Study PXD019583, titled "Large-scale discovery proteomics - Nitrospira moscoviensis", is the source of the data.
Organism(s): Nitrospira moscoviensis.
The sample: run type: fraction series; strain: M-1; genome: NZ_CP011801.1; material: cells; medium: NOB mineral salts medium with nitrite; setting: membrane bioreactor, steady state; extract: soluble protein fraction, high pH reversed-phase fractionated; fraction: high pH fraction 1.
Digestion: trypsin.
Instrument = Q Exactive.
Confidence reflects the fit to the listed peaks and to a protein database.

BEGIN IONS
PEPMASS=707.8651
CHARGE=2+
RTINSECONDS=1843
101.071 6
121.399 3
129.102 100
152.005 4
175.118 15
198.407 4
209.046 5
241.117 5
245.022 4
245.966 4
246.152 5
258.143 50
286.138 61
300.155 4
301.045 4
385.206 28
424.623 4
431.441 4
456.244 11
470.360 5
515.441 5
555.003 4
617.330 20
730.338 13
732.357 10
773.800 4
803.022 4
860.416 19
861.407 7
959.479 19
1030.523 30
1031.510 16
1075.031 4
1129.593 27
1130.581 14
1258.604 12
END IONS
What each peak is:
| m/z | ion |
|---|---|
| 175.118 | y(1) |
| 617.330 | y(5) |
| 732.357 | y(6) |
| 860.416 | y(7) |
| 959.479 | y(8) |
| 1030.523 | y(9) |
| 1129.593 | y(10) |
| 286.138 | b(2) |
| 385.206 | b(3) |
| 456.244 | b(4) |
| 129.102 | a(1) |
| 258.143 | a(2) |
| 300.155 | int EVA |
| 101.071 | Q immonium |
Putative IDs:
1. [+57.0215]-VEVAVQDSQVQR, weak
2. VE[+57.0215]VAVQDSQVQR, very weak
Neutral mass: 1413.716 Da